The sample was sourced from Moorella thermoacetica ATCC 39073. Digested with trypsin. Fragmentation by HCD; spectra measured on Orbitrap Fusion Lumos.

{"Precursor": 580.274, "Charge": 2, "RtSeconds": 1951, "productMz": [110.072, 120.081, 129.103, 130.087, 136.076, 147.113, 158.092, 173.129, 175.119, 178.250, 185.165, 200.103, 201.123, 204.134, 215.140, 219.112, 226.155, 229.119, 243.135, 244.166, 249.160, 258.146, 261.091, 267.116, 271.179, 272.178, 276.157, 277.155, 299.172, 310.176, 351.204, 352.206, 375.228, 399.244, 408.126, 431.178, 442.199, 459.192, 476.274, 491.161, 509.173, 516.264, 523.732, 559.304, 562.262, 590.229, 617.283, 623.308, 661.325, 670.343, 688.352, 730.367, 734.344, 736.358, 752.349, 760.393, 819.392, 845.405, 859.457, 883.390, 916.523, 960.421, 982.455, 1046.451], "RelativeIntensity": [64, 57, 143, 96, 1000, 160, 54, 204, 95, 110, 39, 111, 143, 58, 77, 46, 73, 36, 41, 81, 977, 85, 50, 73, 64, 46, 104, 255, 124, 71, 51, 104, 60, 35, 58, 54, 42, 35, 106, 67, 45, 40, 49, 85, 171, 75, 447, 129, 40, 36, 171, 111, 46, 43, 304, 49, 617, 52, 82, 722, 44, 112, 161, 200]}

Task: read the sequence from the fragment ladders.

Precursor m/z 580.274 at 2+ works out to 1158.533 Da neutral mass.

Series: y; read from: C-terminus; start: water plus a proton (19.018):
y1 147.113: +128.095 = K
y2 276.157: +129.044 = E
y3 375.228: +99.071 = V
y4 476.274: +101.046 = T
y5 623.308: +147.034 = M(+15.99)
y6 752.349: +129.041 = E
y7 883.390: +131.041 = M
y8 1046.451: +163.061 = Y
Interval from the last y ion to the full peptide (MH+): 113.09 = L/I

Record: peptide LYMEM(+15.99)TVEK, matched; mass 1158.530 Da, calculated. Telling L from I takes more than these masses.

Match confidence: 0.99
Identified fragments:
129.103 → y1-H2O
130.087 → y1-NH3
136.076 → Y immonium
147.113 → y1
229.119 → VE internal
249.160 → a2
258.146 → y2-H2O
261.091 → ME internal
276.157 → y2
277.155 → b2
375.228 → y3
408.126 → MEM(+15.99) internal
442.199 → y7++
476.274 → y4
509.173 → MEM(+15.99)T internal
523.732 → y8++
623.308 → y5
688.352 → y6-CH4SO
734.344 → y6-H2O
752.349 → y6
819.392 → y7-CH4SO
883.390 → y7
982.455 → y8-CH4SO
1046.451 → y8
Probable second peptide in the scan: SLDDLPANC(+57.02)R/2 at m/z 580.77, with y1 175.119, b2 201.123, b4 431.178, y5 617.283, y6 730.367, y8 960.421